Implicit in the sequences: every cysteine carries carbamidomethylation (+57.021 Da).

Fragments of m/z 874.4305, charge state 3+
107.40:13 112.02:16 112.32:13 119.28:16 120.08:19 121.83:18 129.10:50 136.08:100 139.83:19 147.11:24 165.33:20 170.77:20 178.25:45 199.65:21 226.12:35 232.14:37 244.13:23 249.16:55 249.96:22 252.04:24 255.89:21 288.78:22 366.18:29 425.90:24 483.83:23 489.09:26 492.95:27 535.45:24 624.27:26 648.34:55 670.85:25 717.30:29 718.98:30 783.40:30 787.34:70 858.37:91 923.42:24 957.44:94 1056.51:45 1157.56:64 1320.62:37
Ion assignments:
y2+ +GR: 232.14
y5+ +YND: 624.27
y6+ +Y: 787.34
y7+ +A: 858.37
y8+ +V: 957.44
y9+ +V: 1056.51
y10+ +T: 1157.56
y11+ +Y: 1320.62
b5+: 648.34
b13++: 783.40
a2+: 249.16
int. QP: 226.12
int. DK: 244.13
Imm-Y: 136.08
First choice: YIDKQPLDKAEYTVVAYYNDGR, 45%; alternatively YIDKQPIDKAEYTVVAYYNDGR, 45%
Precursor neutral mass: 2620.270 Da

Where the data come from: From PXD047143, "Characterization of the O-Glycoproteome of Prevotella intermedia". Organism: Prevotella intermedia ATCC 25611 = DSM 20706. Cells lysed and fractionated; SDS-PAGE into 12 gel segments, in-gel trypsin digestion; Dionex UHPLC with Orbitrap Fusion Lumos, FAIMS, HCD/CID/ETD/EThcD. The peptides result from digestion with trypsin. Instrument used: Orbitrap Fusion Lumos.